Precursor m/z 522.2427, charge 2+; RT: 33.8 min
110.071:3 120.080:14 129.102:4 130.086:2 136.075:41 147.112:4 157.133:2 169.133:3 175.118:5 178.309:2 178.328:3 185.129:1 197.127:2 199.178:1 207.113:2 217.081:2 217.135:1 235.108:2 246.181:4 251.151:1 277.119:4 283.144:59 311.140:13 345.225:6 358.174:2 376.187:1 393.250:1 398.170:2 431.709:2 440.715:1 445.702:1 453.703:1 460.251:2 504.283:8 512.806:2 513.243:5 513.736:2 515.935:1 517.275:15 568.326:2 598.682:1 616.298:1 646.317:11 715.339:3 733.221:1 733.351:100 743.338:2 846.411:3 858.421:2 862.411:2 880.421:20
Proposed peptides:
#1 YFSEGDAVR [0.99]
Modified residues: none
Formula: C46H66N12O16
Error: -1.1 ppm
Explained intensity: 83%
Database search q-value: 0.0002
Observed mass: 1042.471 Da
Assignments: 120.08 is imm F, 136.08 is imm Y, 175.12 is y1+, 207.11 is internal FS-CO, 217.08 is internal SE, 235.11 is internal FS, 283.14 is a2+, 311.14 is b2+, 345.23 is y3+, 358.17 is y7-H2O++, 398.17 is b3+, 431.71 is y8-H2O++, 440.72 is y8++, 460.25 is y4+, 513.24 is precursor-H2O++, 513.74 is precursor-NH3++, 517.28 is y5+, 646.32 is y6+, 715.34 is y7-H2O+, 733.35 is y7+, 862.41 is y8-H2O+, 880.42 is y8+

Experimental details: Species listed for the study: Yarrowia lipolytica and Rhodotorula toruloides. Experimental condition: strain: IFO0880; material: cells; method: label-free data-dependent acquisition, Orbitrap Fusion Lumos. Digestion protease: trypsin. Fragmented using HCD.